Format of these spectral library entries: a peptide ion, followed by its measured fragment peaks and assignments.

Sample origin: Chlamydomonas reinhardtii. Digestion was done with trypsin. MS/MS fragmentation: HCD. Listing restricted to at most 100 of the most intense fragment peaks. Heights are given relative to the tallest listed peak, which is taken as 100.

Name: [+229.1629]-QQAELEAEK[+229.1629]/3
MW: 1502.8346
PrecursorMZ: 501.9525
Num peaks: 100
110.071 3
112.086 3
116.070 2
155.081 16
155.117 2
157.133 3
158.092 3
167.055 2
173.091 16 internal AE-CO
173.149 3
175.118 10
175.156 4
183.076 13 internal AE-H2O
183.112 2
187.071 2
188.159 3
193.096 3
197.128 6
201.086 20 internal AE
211.107 2
215.138 8 internal EL-CO
224.138 2
225.122 2 internal EL-H2O
229.649 4
230.169 54 tag ion
239.093 4
243.133 6 internal EL
243.646 5
244.157 5 y2-H2O++
247.196 3
248.140 2
248.180 4
256.654 3
272.122 2
279.164 2
284.123 2
288.202 8
301.195 2
312.118 9 internal EAE-H2O
313.242 2
314.203 2
317.201 2
322.987 6
330.128 3 internal EAE
330.233 5 a1
330.268 2
331.216 3
331.252 3
340.997 3
345.196 2
352.980 3
358.227 22 b1
359.211 6
359.248 3 y1-NH3
366.024 3
375.253 10
376.274 100 y1
383.155 3
397.006 5
425.018 3
441.050 26
446.243 10
458.291 6 a2
459.060 2
469.044 2
473.326 2
475.342 6
477.321 3
486.285 41 b2
487.308 8 y2-H2O
489.286 4
489.358 28
505.316 28 y2
517.280 21
529.327 9 a3
540.295 3 b3-NH3
544.364 3
545.274 4
551.291 4
557.322 33 b3
573.306 2
576.353 34 y3
587.323 3
592.349 2
602.442 10
616.349 5
627.400 2
658.370 17 a4
664.376 4
673.369 6
673.477 6
686.364 74 b4
705.394 10 y4
715.377 4
771.455 4 a5
793.420 2
799.448 12 b5
818.479 2 y5
906.465 3
928.485 3 b6
Conf.: high, 99%

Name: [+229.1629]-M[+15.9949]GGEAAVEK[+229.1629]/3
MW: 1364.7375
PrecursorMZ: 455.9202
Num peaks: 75
110.071 3
112.087 2
115.086 3 internal AA-CO
116.070 1
136.075 6
143.081 1 internal AA
143.117 11 internal AV-CO
158.092 2
171.112 3 internal AV
173.149 2
175.118 8
175.156 2
176.159 2
183.112 2
187.071 2 internal GE
188.159 2
189.106 2
201.086 2 internal EA
201.123 6 internal VE-CO
217.617 2
229.117 3 internal VE
230.169 37 tag ion
230.181 1
244.157 8 y2-H2O++
246.127 3
247.196 3
248.180 2
272.171 6
273.211 2
278.649 2
285.211 2
301.643 3
310.648 6
313.206 2
313.243 2
323.164 3
338.181 9
346.166 3
370.228 2 b2-CH4SO
375.272 2
376.274 65 y1
377.204 5 b1
401.306 2
427.248 6 b3-CH4SO
429.301 2
434.226 6 b2
441.050 3
447.311 2
454.276 1
458.281 1
487.306 17 y2-H2O
491.247 12 b3
504.314 3
505.317 100 y2
528.297 10
556.291 33 b4-CH4SO
568.365 1
573.306 6
592.294 4 a4
599.333 11
604.385 33 y3
620.289 58 b4
627.328 38 b5-CH4SO
663.331 11 a5
670.371 9
675.422 7 y4
690.321 3
691.326 56 b5
698.365 31 b6-CH4SO
734.369 5 a6
744.354 2 b6-H2O
762.363 30 b6
797.434 2 b7-CH4SO
861.428 1 b7
949.634 1
Conf.: high, 99%

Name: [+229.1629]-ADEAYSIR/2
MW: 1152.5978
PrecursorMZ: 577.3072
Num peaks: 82
110.071 13
112.087 9 immonium R-NH3
114.474 2
115.086 5
116.070 4
117.066 3
136.075 45 immonium Y
145.528 2
156.113 5
158.092 24 y1-NH3
167.054 3
169.096 2
171.076 2
173.128 12 internal SI-CO
175.118 100 y1
176.159 2
180.724 2
185.092 3
188.159 3
201.122 11 internal SI
202.083 3
213.086 3
215.137 2
230.169 62 tag ion
239.094 4
244.585 2
244.599 3
245.076 3 internal DE
248.180 3
251.686 2
263.135 2
271.175 9 y2-NH3
272.170 9
273.211 11 a1
285.008 3
288.201 5 y2
299.061 4
301.206 11 b1
305.349 2
316.112 8 internal DEA
318.176 2
346.177 3
355.068 5
358.205 3 y3-NH3
372.578 2
376.274 35
381.114 2
416.232 30 b2
448.279 2
480.260 3
516.036 2
516.068 17
517.281 5 a3
538.296 3 y4
545.274 28 b3
568.301 4 prec-H2O++
588.316 4 a4
598.296 3 b4-H2O
609.332 18 y5
616.311 58 b4
652.421 3
707.391 2
724.335 4
738.375 35 y6
751.376 9 a5
779.374 37 b5
836.389 3
838.410 10 a6
848.394 27 b6-H2O
853.396 12 y7
866.404 28 b6
924.440 10
946.237 2
946.364 2
946.479 4
946.573 3
946.659 3
978.458 3
981.461 5
995.476 11
996.476 42
998.486 23
Conf.: high, 99%

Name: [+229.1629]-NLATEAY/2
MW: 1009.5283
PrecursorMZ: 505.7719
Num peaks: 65
119.049 7
123.044 8
136.075 79 immonium Y
147.044 7
155.081 8 internal AT-H2O
165.054 63
170.044 3
173.091 4 internal AT
182.081 100 y1
183.076 2 internal EA-H2O
185.091 1
188.159 1
201.086 2 internal EA
203.102 4 internal TE-CO
207.112 6
213.086 5 internal TE-H2O
215.154 2
230.169 17 tag ion
231.097 8 internal TE
247.195 2
253.117 18 y2
256.128 1
264.670 2
284.123 1 internal ATE-H2O
292.191 2
297.675 3
302.133 1 internal ATE
304.059 1
306.188 14
315.193 2
316.217 6 a1
344.212 49 b1
345.195 1
356.711 6
370.709 9
376.274 3
429.301 21 a2
456.311 2
457.295 90 b2
459.310 1
490.316 1
500.337 9 a3
511.305 2 b3-NH3
528.332 86 b3
545.358 1
573.305 2
585.353 14
585.391 2
594.342 2
601.385 11 a4
611.369 66 b4-H2O
612.354 2 b4-NH3
628.392 1
629.380 65 b4
686.400 3
712.417 3
713.400 1
714.395 7
730.427 29 a5
740.411 22 b5-H2O
741.393 3 b5-NH3
758.421 69 b5
783.453 1
801.467 3 a6
829.458 7 b6
Conf.: high, 99%

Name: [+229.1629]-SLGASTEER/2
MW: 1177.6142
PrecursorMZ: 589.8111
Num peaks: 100
112.086 6 immonium R-NH3
113.501 2
115.086 4
116.070 9
153.065 2
154.060 2
157.107 2 y1-H2O
158.092 14 y1-NH3
173.148 3
175.118 66 y1
175.126 2
175.155 4
186.151 2
188.159 6
190.053 4
226.117 3
227.101 2
230.169 40 tag ion
231.059 2
231.096 2
241.081 5
252.097 4
269.124 6
272.171 6
286.149 2 y2-H2O
287.134 9 y2-NH3
289.206 8 a1
293.696 4
300.117 2
304.160 54 y2
313.241 2
317.201 22 b1
344.213 2
345.102 2
350.238 8
350.717 4
355.159 2
355.703 4
356.107 2
371.741 5
380.155 3
380.254 31
398.166 4
402.290 6 a2
407.260 3
407.752 3
430.284 11 b2
437.767 21
472.279 7
487.306 15 b3
495.280 5
515.348 6
521.794 6
522.786 4
530.347 8 a4
534.250 2 y4
548.799 3
557.804 100
558.343 23 b4
567.797 5
574.807 3
580.807 13 prec-H2O++
582.291 2
602.377 2
604.254 2 y5-NH3
617.380 4 a5
621.282 4 y5
627.364 8 b5-H2O
628.432 3
645.375 21 b5
692.319 3 y6
700.417 3
702.390 4
717.404 2
718.428 6 a6
728.411 12 b6-H2O
742.475 2
746.422 16 b6
749.340 16 y7
831.438 2
847.469 10 a7
857.449 5 b7-H2O
862.423 14 y8
875.465 27 b7
885.442 3
939.456 3
949.453 15
956.478 7
957.474 13
959.485 6
960.485 7
976.517 4 a8
977.468 2
1003.476 7
1004.497 10 b8
1005.486 3
1006.475 4
1020.492 19
1021.493 49
1023.502 23
Conf.: fairly high, 90%